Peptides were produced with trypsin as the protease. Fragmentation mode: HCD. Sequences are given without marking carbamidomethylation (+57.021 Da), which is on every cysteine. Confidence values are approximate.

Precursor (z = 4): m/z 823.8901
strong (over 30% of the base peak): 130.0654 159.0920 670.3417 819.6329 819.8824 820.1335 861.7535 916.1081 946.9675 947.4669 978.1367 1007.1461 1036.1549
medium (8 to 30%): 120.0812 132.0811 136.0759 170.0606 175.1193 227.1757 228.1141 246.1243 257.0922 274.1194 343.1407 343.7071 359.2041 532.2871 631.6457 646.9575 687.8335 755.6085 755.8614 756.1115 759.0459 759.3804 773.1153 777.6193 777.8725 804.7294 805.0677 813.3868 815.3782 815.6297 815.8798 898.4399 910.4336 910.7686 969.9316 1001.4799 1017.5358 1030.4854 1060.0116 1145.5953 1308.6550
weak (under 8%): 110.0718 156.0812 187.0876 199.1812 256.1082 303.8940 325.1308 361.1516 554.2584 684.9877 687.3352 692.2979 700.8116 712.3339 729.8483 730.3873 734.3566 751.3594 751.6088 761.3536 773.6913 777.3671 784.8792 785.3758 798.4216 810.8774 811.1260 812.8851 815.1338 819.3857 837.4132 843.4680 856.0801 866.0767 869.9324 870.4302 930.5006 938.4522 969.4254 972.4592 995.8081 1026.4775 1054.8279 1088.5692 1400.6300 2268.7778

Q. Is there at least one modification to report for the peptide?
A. No, none.

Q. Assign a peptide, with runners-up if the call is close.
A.
#1 WSSWYNGHRPEPGLGGGDFETFENLRQR (confidence 99%)

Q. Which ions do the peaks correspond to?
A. immonium H (110.0718); immonium F (120.0812); immonium Y (136.0759); immonium W (159.0920); y(1) (175.1193); a(2) (246.1243); b(2)-H2O (256.1082); b(2) (274.1194); b(3)-H2O (343.1407); y(5)(2+) (343.7071); b(3) (361.1516); y(8)(2+) (532.2871); y(17)(3+) (631.6457); y(10)(2+) (670.3417); b(11)-NH3(2+) (692.2979); b(11)(2+) (700.8116); y(26)(4+) (755.6085); y(26)(4+)+i (755.8614); y(26)(4+)+2i (756.1115); y(20)(3+) (759.0459); y(20)(3+)+i (759.3804); y(27)(4+) (777.3671); y(13)(2+) (784.8792); y(13)(2+)+i (785.3758); y(6)-NH3 (798.4216); y(21)(3+) (804.7294); y(21)(3+)+i (805.0677); y(14)(2+) (813.3868); parent-H2O(4+) (819.3857); parent-NH3(4+) (819.6329); parent-NH3(4+)+i (819.8824); parent-NH3(4+)+2i (820.1335); y(23)(3+) (861.7535); y(15)(2+) (869.9324); y(16)(2+) (898.4399); y(24)(3+) (916.1081); y(17)-NH3(2+) (938.4522); y(17)(2+) (946.9675); y(17)(2+)+i (947.4669); y(25)(3+) (978.1367); y(26)(3+) (1007.1461); y(27)(3+) (1036.1549); y(19)(2+) (1060.0116)